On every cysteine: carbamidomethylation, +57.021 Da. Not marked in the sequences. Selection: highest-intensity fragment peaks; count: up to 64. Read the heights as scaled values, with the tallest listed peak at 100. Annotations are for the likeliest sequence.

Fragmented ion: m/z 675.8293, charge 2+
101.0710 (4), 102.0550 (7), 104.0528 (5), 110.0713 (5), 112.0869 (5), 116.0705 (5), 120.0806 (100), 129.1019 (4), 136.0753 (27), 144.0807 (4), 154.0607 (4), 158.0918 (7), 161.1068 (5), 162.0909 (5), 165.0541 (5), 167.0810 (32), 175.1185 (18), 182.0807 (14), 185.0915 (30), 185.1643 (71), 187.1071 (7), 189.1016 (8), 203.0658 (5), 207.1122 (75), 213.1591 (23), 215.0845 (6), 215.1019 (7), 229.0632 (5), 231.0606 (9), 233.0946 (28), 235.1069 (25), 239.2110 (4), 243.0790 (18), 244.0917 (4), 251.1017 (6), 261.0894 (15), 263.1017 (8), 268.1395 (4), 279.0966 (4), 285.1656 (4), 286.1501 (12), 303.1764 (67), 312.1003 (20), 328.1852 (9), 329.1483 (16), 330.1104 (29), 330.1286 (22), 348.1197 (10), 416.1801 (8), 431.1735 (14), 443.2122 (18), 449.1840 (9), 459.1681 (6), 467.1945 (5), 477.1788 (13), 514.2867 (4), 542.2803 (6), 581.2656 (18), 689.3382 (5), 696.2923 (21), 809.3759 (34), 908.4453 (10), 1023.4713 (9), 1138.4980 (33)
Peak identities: y1 +R (175.1185), y2 +Q (303.1764), y4 +YD (581.2656), y5 +D (696.2923), y6 +I (809.3759), y7 +V (908.4453), y8 +D (1023.4713), y9 +D (1138.4980), b2 +LV (213.1591), b3 +D (328.1852), b4 +D (443.2122), b5 +V (542.2803), y1-NH3 (158.0918), y2-H2O (285.1656), y2-NH3 (286.1501), a2 (185.1643), a5 (514.2867), int(VDD) (330.1286), Imm-Q (101.0710), Imm-R-NH3 (112.0869), Imm-Y (136.0753)
Rank 1: LVDDVIDYDQR
Assignment confidence: firm
Formula: C58H91N15O22 | Calculated monoisotopic mass: 1349.6463 Da | Backbone bonds with an ion: 8 of 10 | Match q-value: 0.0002 | Protein: serine--tRNA ligase (bma-sars-1, A0A0K0J7L3) | Organism: Brugia malayi | Order not fixed by the main ion series: L1-V2, Y8-D9

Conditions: Sample from Brugia malayi. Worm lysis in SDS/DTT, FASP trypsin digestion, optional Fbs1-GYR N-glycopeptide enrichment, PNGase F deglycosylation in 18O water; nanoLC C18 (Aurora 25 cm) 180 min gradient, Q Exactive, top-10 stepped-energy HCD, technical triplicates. The sample: material: microfilariae; time: microfilariae; treatment: PNGase F deglycosylation in 18O water; extract: total tryptic peptides (no enrichment). Digestion of the proteins employed trypsin. Instrument: Q Exactive; fragmentation: HCD.